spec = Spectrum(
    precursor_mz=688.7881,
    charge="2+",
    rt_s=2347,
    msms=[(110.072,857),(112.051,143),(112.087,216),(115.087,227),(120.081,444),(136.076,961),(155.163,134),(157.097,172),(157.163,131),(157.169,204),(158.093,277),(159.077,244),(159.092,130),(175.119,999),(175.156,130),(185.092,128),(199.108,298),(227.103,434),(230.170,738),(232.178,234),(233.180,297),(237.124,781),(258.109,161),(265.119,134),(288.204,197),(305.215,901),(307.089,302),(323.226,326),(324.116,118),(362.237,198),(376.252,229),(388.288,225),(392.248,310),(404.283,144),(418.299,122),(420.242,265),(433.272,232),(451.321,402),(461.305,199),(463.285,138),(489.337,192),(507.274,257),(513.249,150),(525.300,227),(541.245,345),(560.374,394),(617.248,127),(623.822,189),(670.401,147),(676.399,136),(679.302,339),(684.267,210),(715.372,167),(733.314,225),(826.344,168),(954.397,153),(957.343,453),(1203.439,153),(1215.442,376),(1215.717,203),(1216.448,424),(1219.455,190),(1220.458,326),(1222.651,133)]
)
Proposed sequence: [TMTpro]-DC[Methylthio]EGAAGVC[Methylthio]R, 0.99
PTMs: a TMTpro tag on the N-terminus, methylthio (MMTS) blocking on C2 and methylthio (MMTS) blocking on C9
Chemical formula: C46[13C]7H90N14[15N]2O18S4
Calculated mass: 1375.5677 Da
Mass error: -4.4 ppm
Intensity explained: 27%
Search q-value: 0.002
From protein: Cadherin-1 (CDH1, P12830)
Protein's organism: Homo sapiens
Neutral mass: 1375.562 Da
Peptide ends: one end was not made by the enzyme
Order not fixed by the main ion series: C2-E3, G4-A5, A6-G7
Fragment assignments: immonium R-17 (112.087), y1-17 (158.093), y1 (175.119), internal-EGA (258.109), cleaved tag (305.215), y2-17 (307.089), y2 (324.116), a1 (392.248), b1 (420.242), a2 (541.245), y7 (679.302), b5 (826.344), b7 (954.397), y9 (957.343)

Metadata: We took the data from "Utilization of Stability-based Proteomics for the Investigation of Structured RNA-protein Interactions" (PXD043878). Organism(s): Homo sapiens. Protease for the digest: trypsin. Setup: Orbitrap Exploris 480, HCD.